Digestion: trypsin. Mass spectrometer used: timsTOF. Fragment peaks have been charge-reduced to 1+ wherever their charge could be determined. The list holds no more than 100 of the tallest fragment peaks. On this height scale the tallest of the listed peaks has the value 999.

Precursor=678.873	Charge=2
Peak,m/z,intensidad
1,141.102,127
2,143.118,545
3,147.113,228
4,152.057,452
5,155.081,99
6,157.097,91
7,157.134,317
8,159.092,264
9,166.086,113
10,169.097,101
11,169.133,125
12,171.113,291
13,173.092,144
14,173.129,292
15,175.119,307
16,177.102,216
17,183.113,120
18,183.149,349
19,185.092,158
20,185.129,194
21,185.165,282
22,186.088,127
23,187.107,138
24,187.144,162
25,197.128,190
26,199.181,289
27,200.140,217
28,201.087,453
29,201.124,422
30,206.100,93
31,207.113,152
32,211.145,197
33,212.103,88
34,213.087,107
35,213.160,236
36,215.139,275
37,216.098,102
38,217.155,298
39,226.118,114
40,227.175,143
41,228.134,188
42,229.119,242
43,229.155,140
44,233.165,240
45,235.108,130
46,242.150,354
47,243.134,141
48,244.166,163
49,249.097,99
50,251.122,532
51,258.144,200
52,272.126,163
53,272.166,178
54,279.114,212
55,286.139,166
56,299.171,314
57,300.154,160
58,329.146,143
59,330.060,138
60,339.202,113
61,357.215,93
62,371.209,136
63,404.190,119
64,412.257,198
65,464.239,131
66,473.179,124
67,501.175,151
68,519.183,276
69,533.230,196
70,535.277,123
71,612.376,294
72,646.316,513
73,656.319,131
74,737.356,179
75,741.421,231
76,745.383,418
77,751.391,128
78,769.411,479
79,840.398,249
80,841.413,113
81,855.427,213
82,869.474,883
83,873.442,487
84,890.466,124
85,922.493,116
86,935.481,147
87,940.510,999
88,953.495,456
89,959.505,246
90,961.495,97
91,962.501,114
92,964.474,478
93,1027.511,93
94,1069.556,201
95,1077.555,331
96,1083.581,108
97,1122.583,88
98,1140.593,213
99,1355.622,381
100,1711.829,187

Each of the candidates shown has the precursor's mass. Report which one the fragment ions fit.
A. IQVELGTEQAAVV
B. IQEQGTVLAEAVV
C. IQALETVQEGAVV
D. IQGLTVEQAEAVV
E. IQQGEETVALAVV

Pick D, IQGLTVEQAEAVV. In terms of matched b and y ions, the counts are 5 for A, 6 for B, 4 for C, 11 for D and 4 for E.

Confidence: 99%
Fragment matches:
940.510 → b(9)
869.474 → b(8)
745.383 → y(7)
242.150 → b(2)
299.171 → b(3)
217.155 → y(2)
612.376 → b(6)
741.421 → b(7)
1140.593 → b(11)
1069.556 → b(10)
412.257 → b(4)
272.126 → int. AEA
300.154 → int. EAV
329.146 → int. EQA
922.493 → b(9)-H2O
1122.583 → b(11)-H2O